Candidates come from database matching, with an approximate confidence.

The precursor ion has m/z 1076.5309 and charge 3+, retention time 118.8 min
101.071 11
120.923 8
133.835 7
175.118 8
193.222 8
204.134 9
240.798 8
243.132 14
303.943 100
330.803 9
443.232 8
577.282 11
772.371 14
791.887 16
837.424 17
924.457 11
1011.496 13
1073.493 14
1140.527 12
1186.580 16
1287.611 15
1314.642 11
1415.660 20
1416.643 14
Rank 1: RLEQW[Dioxidation]AQELQQTGVLGAFESSFLNMQGK
How sure: very low
Neutral mass: 3226.571 Da
Peak identities: 101.071: Imm-Q | 204.134: y2 | 243.132: internal-LE | 577.282: y5 | 772.371: b12^2 | 791.887: b13-18^2 | 837.424: y7 | 924.457: y8 | 1011.496: y9 | 1073.493: b8 | 1140.527: y10 | 1186.580: b9 | 1287.611: y11 | 1314.642: b10 | 1415.660: y13

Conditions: Taxon: Mus musculus. Recorded for this sample: genotype: wild type; health: healthy. Proteins were proteolysed with trypsin. MS2 spectra: HCD, acquired on Q Exactive HF-X.